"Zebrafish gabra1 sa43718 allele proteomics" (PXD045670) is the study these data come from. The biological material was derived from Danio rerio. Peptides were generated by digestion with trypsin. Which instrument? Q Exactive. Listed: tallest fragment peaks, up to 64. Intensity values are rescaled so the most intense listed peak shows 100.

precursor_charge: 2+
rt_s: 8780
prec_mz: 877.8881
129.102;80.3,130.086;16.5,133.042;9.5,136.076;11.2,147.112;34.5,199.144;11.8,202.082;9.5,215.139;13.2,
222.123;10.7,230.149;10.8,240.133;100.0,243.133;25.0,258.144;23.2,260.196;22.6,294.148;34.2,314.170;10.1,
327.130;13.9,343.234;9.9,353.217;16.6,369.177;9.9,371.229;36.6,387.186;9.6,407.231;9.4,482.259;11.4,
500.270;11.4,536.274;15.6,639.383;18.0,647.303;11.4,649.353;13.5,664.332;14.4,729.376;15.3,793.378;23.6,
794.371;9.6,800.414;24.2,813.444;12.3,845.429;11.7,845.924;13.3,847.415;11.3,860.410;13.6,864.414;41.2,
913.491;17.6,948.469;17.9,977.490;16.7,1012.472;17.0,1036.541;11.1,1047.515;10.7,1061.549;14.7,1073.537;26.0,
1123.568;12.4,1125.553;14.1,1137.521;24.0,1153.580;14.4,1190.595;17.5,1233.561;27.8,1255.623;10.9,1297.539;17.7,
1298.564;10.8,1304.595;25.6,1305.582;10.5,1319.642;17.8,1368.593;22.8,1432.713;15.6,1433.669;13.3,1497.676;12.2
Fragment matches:
129.102  y1-H2O
130.086  y1-NH3
133.042  Imm-C(cam)
147.112  y1
230.149  a3
240.133  b3-H2O
258.144  b3
294.148  y2
314.170  internal-IEA
343.234  y3-CH4SO
369.177  b4-H2O
387.186  b4
407.231  y3
536.274  y4
647.303  y5-NH3
664.332  y5
729.376  y6-CH4SO
793.378  y6
800.414  y7-CH4SO
864.414  y7
913.491  y8-CH4SO
977.490  y8
1137.521  y9
1233.561  y10-CH4SO
1304.595  y11-CH4SO
1368.593  y11
Match: GSIEAC[Carbamidomethyl]C[Carbamidomethyl]LAEQEIM[Oxidation]K, high
Modifications: carbamidomethylation on C6, carbamidomethylation on C7 and oxidation on M14 | Formula: C70H119N19O27S3 | Error: -3.9 ppm | Matched intensity: 53% | Bonds covered: 11 of 14 | Taxon: Danio rerio | Residues whose order the peaks leave open: G1-I3, A5-C6
Probably mixed in: EKLEELTM[Oxidation]DM[Oxidation]EILK/2 at m/z 877.43, with y2 260.196, b3 371.229, b4 500.270, y5 649.353, y8 1012.472, y9 1125.553